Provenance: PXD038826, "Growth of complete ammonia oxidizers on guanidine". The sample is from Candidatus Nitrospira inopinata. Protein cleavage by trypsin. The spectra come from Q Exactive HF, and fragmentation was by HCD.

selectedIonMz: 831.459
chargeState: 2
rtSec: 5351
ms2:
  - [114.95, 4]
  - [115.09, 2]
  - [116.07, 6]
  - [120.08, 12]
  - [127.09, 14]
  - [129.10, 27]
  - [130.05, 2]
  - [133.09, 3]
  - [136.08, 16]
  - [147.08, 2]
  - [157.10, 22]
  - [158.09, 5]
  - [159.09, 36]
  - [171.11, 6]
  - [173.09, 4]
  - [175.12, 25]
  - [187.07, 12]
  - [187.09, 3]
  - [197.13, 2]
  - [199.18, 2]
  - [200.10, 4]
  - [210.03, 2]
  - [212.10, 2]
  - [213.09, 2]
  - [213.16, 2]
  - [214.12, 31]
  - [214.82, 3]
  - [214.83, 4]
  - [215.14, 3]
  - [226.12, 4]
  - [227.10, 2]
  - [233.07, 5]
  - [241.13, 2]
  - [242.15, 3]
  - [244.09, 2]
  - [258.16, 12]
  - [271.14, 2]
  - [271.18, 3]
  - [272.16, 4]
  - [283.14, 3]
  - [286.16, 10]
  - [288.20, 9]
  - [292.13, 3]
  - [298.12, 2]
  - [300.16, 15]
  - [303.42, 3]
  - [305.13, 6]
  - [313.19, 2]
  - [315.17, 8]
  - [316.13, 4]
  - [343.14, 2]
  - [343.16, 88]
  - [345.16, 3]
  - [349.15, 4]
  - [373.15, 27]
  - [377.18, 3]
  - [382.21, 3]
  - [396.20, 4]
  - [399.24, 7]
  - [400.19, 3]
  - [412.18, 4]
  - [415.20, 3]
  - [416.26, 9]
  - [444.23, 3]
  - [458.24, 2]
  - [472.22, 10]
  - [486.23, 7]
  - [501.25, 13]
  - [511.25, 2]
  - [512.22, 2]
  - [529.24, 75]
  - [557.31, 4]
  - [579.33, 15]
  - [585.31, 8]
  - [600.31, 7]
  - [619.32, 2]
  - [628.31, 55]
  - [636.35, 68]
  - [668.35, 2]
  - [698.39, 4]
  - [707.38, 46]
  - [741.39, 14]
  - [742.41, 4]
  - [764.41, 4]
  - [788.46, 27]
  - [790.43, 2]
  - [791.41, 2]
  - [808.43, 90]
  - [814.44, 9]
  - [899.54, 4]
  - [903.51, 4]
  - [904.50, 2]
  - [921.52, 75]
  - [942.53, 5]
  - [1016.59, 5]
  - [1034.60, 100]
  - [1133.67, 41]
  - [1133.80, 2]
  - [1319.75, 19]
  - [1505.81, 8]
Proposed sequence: (carb)-IGEWVLLTAGYQLR, 90%
Calculated monoisotopic mass: 1660.8937 Da
Source protein: Putative Vitamin B12 transporter BtuB (NITINOP_2550, A0A0S4L0I7)
Position in protein: 365-378
Observed mass: 1660.903 Da
Residues the ladder does not order: none
Peak assignments: 129.10 (a1); 136.08 (Y immonium); 157.10 (b1); 158.09 (y1-NH3); 159.09 (W immonium); 173.09 (int(TA)); 175.12 (y1); 187.07 (int(GE)); 197.13 (int(LT-H2O)); 213.16 (int(VL)); 214.12 (b2); 215.14 (int(LT)); 242.15 (int(QL)); 258.16 (int(WV-CO)); 271.18 (y2-NH3); 286.16 (int(WV)); 288.20 (y2); 292.13 (int(YQ)); 298.12 (int(EW-H2O)); 315.17 (a3); 316.13 (int(EW)); 343.16 (b3); 349.15 (int(GYQ)); 373.15 (int(GEW)); 399.24 (y3-NH3); 415.20 (int(EWV)); 416.26 (y3); 472.22 (int(GEWV)); 501.25 (a4); 529.24 (b4); 579.33 (y4); 600.31 (a5); 619.32 (y5-NH3); 628.31 (b5); 636.35 (y5); 707.38 (y6); 741.39 (b6); 790.43 (y7-H2O); 791.41 (y7-NH3); 808.43 (y7); 903.51 (y8-H2O); 921.52 (y8); 1016.59 (y9-H2O); 1034.60 (y9); 1133.67 (y10); 1319.75 (y11); 1505.81 (y13)